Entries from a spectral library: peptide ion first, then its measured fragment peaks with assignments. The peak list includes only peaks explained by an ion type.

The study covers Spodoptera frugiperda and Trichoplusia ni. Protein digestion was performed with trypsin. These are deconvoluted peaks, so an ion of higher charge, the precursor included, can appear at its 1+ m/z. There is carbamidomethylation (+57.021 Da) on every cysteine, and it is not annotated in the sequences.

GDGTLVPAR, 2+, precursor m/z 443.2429
112.087: 0.050 = imm(R-NH3)
145.061: 0.079 = a(2)
158.092: 0.115 = y(1)-NH3
173.056: 0.233 = b(2)
175.119: 0.786 = y(1)
212.067: 0.045 = b(3)-H2O
229.131: 0.069 = y(2)-NH3
230.078: 0.059 = b(3)
246.156: 0.981 = y(2)
313.114: 0.143 = b(4)-H2O
343.208: 1.000 = y(3)
426.199: 0.095 = b(5)-H2O
555.362: 0.629 = y(5)
656.408: 0.054 = y(6)
695.418: 0.069 = y(7)-H2O
713.430: 0.152 = y(7)
Reliability: 0.99

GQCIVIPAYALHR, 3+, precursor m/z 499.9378
110.071: 0.213 = imm(H)
133.043: 0.148 = imm(C(cam))
136.076: 0.229 = imm(Y)
158.092: 0.036 = a(2)
169.061: 0.250 = b(2)-NH3
175.119: 0.252 = y(1)
186.087: 0.261 = b(2)
295.151: 0.059 = y(2)-NH3
312.177: 0.071 = y(2)
329.091: 0.055 = b(3)-NH3
332.157: 0.056 = internal-PAY
346.117: 0.118 = b(3)
373.189: 0.173 = internal-CIV
403.197: 0.047 = internal-PAYA
425.262: 0.095 = y(3)
459.201: 0.023 = b(4)
496.298: 0.155 = y(4)
516.280: 0.029 = internal-PAYAL
653.335: 0.046 = internal-PAYALH
659.361: 0.275 = y(5)
671.353: 0.021 = b(6)
730.397: 0.202 = y(6)
810.426: 0.052 = y(7)-NH3
827.451: 1.000 = y(7)
940.534: 0.109 = y(8)
1039.602: 0.106 = y(9)
Reliability: 0.99

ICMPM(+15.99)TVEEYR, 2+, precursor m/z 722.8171
112.087: 0.017 = imm(R-NH3)
133.043: 0.052 = imm(C(cam))
136.076: 0.124 = imm(Y)
158.093: 0.039 = y(1)-NH3
175.119: 0.197 = y(1)
246.127: 0.134 = a(2)
274.122: 0.693 = b(2)
338.182: 0.199 = y(2)
346.144: 0.025 = internal-PM(+15.99)T
405.164: 0.017 = b(3)
467.225: 0.075 = y(3)
596.268: 0.089 = y(4)
695.335: 0.075 = y(5)
778.372: 0.040 = y(6)-H2O
796.384: 0.202 = y(6)
879.421: 0.099 = y(7)-CH4SO
943.419: 0.059 = y(7)
976.474: 1.000 = y(8)-CH4SO
1022.463: 0.086 = y(8)-H2O
1040.473: 0.579 = y(8)
1107.513: 0.278 = y(9)-CH4SO
1171.512: 0.017 = y(9)
Reliability: 0.99